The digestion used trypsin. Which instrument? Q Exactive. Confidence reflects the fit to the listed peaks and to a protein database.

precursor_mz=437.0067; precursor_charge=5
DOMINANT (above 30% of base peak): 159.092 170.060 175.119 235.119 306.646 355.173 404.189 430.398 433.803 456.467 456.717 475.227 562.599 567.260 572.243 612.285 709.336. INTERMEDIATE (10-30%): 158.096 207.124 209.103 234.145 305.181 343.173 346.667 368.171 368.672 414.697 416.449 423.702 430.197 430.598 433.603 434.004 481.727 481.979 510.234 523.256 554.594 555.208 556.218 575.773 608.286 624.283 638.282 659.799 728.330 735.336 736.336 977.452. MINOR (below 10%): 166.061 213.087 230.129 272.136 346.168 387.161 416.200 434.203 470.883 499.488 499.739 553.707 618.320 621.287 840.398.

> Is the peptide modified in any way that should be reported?
No modifications to list.

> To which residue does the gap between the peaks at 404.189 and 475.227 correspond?
Peak-to-peak difference 71.038; matches alanine (A), residue mass 71.037.

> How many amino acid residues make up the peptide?
Length: 19 residues.

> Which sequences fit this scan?
WATHGRPTENNAHPHANDR
How sure: firm, 99%
Could also be: -

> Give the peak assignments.
- y6^2, 355.173
- y4, 475.227
- imm W, 159.092
- y6, 709.336
- y5^2, 306.646
- y15^3, 562.599
- y1, 175.119
- y5, 612.285
- b10-NH3^2, 567.260
- int HP, 235.119
- y3, 404.189
- parent-NH3^5+i, 433.803
- b11-NH3^2, 624.283
- parent-NH3^5, 433.603
- y16^3, 608.286
- parent-NH3^5+2i, 434.004
- int HP-CO, 207.124
- y7-H2O^2, 414.697
- b9-NH3^2, 510.234
- int AH, 209.103
- b10^2, 575.773
- y7^2, 423.702
- b12-NH3^2, 659.799
- b6-NH3^2, 346.667
- b13-NH3^2, 728.330
- y2-H2O, 272.136
- a2, 230.129
- y3-NH3, 387.161
- b9^3, 346.168
- parent-NH3^5+3i, 434.203

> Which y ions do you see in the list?
y1, y3, y4, y5, y6, y7, y15 and y16.

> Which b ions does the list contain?
b9 and b10.

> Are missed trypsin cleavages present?
No.